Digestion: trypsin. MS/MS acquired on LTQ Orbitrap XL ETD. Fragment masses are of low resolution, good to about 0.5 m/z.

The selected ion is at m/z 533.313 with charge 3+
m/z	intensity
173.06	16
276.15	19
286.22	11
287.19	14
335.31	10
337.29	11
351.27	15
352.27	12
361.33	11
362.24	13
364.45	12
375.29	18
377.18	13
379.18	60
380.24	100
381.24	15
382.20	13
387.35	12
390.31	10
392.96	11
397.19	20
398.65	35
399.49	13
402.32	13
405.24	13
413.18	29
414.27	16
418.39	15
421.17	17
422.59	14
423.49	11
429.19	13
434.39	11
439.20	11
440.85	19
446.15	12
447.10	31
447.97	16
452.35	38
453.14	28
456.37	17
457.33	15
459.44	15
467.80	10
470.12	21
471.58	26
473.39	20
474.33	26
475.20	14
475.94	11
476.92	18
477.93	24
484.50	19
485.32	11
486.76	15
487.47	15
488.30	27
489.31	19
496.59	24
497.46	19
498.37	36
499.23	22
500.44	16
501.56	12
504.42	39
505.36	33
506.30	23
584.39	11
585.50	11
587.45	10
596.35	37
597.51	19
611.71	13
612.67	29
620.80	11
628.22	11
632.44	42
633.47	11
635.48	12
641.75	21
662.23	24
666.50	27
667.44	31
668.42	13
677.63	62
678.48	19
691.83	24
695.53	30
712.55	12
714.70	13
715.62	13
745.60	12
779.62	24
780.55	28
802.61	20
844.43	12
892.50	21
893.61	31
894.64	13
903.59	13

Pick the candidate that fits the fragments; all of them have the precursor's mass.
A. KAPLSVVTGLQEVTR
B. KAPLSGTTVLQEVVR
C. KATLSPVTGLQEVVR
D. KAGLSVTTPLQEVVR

KAPLSVVTGLQEVTR, candidate A. Matched b and y ions: 16 for A, 4 for B, 6 for C and 5 for D.

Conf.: confident
Peak annotations:
ion	m/z
y2	276.15
y3	375.29
b8²⁺	398.65
y8²⁺	452.35
y4	504.42
b6	596.35
b6 iso1	597.51
b12²⁺	612.67
y5	632.44
y5 iso1	633.47
b13²⁺	662.23
b7	695.53
b14²⁺	712.55
y6	745.60
y7	802.61
y8	903.59